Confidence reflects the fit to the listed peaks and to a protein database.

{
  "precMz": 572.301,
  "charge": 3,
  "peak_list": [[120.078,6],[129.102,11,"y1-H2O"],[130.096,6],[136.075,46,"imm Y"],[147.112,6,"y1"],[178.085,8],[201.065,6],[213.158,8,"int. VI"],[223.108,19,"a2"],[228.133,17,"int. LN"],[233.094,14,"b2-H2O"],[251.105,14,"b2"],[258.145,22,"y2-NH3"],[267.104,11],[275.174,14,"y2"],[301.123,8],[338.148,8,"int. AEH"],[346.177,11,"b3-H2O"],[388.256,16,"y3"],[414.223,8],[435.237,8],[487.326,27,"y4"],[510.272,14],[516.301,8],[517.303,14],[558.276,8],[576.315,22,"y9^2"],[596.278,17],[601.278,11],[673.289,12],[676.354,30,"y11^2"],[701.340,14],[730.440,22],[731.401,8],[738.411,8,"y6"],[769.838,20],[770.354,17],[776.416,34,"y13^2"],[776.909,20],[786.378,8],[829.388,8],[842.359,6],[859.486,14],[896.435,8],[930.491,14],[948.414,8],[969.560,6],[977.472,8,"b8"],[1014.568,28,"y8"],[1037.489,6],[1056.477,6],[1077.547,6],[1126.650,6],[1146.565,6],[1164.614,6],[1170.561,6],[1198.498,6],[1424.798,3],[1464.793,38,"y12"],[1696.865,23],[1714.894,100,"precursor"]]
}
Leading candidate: YSLAEHYLNHVIQK
Conf.: 99%
Runners-up: none close
Mods: none
Elemental formula: C79H119N21O22
Calculated monoisotopic mass: 1713.8839 Da
Measured neutral mass: 1713.881 Da

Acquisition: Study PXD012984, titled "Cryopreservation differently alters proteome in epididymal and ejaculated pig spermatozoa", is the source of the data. The sample was prepared from Sus scrofa domesticus. The sample: material: spermatozoa. Protein cleavage by trypsin. MS instrument: TripleTOF 5600.